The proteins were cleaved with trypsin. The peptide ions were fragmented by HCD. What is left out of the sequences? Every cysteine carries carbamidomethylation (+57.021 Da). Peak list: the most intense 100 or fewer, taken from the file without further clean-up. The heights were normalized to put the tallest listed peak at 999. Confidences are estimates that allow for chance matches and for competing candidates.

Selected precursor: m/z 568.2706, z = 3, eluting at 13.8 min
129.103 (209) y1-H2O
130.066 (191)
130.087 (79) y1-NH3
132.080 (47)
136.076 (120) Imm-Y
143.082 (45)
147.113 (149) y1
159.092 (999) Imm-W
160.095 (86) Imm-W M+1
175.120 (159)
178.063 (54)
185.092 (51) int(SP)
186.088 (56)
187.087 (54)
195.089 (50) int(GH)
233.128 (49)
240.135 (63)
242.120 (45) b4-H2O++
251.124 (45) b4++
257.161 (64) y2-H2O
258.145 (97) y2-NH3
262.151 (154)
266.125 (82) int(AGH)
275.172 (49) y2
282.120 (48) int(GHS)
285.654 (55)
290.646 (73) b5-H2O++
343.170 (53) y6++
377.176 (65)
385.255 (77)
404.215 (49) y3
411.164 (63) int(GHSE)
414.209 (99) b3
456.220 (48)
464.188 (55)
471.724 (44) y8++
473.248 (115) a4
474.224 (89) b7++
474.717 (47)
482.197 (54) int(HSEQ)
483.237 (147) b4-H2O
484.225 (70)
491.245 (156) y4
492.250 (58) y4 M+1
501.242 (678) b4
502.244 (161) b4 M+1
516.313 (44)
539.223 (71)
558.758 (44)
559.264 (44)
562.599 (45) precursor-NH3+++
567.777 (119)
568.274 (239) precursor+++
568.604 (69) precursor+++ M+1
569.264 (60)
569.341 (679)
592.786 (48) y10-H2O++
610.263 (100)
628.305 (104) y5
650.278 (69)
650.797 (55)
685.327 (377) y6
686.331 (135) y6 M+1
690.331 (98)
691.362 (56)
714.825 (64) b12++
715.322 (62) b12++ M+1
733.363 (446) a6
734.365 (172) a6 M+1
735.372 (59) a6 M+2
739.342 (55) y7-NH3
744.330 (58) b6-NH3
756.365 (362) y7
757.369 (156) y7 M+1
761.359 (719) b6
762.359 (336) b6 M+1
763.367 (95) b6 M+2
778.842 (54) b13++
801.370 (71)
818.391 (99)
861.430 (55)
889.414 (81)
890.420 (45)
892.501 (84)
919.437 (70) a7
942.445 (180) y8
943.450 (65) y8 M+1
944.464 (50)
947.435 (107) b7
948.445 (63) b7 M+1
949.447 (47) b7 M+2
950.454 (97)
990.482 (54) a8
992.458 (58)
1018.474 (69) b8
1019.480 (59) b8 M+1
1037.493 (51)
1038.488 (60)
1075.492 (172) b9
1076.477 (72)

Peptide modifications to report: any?
No modifications to list.

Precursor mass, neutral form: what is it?
That works out to 1701.790 Da: (m/z − 1.00728) × 3.

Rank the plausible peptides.
REQSPYWAGHSEQK (secure, 99%)

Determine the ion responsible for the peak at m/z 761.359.
m/z 761.359 is identified as b6, representing the first 6 residues (REQSPY), charge 1+.

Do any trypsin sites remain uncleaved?
After R1; 1 in total.